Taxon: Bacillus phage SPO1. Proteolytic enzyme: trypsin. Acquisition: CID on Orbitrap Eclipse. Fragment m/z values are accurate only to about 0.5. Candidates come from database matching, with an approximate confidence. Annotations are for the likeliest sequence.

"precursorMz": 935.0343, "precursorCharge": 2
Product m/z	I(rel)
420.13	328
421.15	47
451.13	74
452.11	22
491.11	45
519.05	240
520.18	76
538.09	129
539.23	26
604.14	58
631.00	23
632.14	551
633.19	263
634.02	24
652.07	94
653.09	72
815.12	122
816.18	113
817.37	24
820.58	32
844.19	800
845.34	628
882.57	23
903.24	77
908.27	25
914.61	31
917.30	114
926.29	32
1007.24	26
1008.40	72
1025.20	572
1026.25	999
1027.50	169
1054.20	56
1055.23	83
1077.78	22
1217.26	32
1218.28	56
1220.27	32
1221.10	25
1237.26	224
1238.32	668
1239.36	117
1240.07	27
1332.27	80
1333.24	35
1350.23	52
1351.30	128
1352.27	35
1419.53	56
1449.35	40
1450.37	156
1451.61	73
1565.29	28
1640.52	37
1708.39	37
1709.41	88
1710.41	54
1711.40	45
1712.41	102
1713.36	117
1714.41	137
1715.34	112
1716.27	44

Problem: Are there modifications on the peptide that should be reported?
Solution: Yes. Mods: a TMTpro tag on the N-terminus and a TMTpro tag on K11.

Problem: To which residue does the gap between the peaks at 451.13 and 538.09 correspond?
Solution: The gap comes to 86.96. The residue that fits is serine (S), residue mass 87.03.

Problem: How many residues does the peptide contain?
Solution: The peptide has 11 residues.

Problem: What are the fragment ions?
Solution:
451.13,y(1)
538.09,y(2)
652.07,y(3)
815.12,y(4)
1025.20,y(6)
1237.26,y(8)
420.13,b(1)
519.05,b(2)
632.14,b(3)
844.19,b(5)
1054.20,b(7)
1217.26,b(8)
1007.24,y(6)-H2O
1008.40,y(6)-NH3
1220.27,y(8)-NH3
491.11,a(2)
604.14,a(3)
421.15,b(1) iso1
452.11,y(1) iso1
539.23,y(2) iso1
633.19,b(3) iso1
1221.10,y(8)-NH3 iso1

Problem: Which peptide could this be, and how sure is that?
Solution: (+304.21)-DVLPDPIYNSK(+304.21)
ID confidence: 0.99